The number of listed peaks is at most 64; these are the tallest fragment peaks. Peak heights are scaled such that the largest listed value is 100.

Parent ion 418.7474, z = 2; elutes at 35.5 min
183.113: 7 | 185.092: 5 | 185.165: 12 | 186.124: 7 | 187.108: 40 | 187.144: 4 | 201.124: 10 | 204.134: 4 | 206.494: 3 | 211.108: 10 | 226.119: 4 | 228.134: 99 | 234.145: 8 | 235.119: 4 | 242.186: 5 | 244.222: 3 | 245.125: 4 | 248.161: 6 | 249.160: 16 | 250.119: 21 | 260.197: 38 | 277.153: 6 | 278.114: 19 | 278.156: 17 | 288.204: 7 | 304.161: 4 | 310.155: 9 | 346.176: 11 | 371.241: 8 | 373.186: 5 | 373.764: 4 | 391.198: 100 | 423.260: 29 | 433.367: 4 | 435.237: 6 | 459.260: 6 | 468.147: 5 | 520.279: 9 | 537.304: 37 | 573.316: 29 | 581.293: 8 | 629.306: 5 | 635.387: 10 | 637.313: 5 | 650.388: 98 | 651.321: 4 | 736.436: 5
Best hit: SVINYIK
How sure: high, 95%
Mods: none
Elemental formula: C39H65N9O11
Precursor error: -0.1 ppm
Matched intensity: 47%
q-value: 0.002
From protein: 8-amino-7-oxononanoate synthase (bioF-1, Q8KB43)
Measured neutral mass: 835.480 Da
Ion assignments: 260.197 is y_2, 423.260 is y_3, 537.304 is y_4, 650.388 is y_5, 187.108 is b_2, 242.186 is y_2-H2O, 520.279 is y_4-NH3, 391.198 is internal-INY

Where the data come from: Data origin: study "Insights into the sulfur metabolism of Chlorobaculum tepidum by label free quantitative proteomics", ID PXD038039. Species: Chlorobaculum tepidum TLS. Conditions of this sample: material: extracellular sulfur globules; time: 20 hours post incubation. The enzyme used for digestion was trypsin. Peptides were fragmented with HCD.